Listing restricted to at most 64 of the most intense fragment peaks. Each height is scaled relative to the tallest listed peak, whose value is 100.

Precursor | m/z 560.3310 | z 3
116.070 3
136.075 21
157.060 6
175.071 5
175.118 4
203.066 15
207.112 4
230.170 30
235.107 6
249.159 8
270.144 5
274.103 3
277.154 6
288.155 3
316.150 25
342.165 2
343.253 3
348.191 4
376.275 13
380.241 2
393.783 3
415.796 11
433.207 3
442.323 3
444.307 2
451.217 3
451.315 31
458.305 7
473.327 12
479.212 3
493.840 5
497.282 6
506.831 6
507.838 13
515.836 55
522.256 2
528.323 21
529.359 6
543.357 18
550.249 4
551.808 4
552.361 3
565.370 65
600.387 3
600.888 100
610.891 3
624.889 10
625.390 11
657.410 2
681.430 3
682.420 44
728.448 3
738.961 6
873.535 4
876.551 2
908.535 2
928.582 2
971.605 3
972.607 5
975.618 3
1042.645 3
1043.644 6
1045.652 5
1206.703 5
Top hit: SDLYAVEAK(tmt)K(tmt)P
Reliability: very strong, 99%
Calculated monoisotopic mass: 1677.9707 Da
Bonds covered: 9 of 10
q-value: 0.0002
Protein: Omega-amidase NIT2 (NIT2, A0ABI7X8I0)
Protein's organism: Felis catus
Neutral mass: 1677.971 Da
Fragment ions: 116.070 is y(1), 136.075 is Y immonium, 175.071 is a(2), 203.066 is b(2), 207.112 is int YA-CO, 230.170 is cleaved tag, 235.107 is int YA, 249.159 is int LY-CO, 277.154 is int LY, 288.155 is a(3), 316.150 is b(3), 348.191 is int LYA, 415.796 is y(3) 2+, 451.217 is a(4), 451.315 is y(4) 2+, 473.327 is y(2), 479.212 is b(4), 506.831 is y(5)-H2O 2+, 515.836 is y(5) 2+, 522.256 is a(5), 550.249 is b(5), 565.370 is y(6) 2+, 600.888 is y(7) 2+, 657.410 is int VEAK(tmt), 682.420 is y(8) 2+, 738.961 is y(9) 2+

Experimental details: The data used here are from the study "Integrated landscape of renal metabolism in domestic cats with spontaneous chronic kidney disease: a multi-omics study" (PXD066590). Material from Felis catus was analysed. The sample: material: kidney cortex. Protein digestion was performed with trypsin. Instrument of acquisition: Orbitrap Fusion Lumos.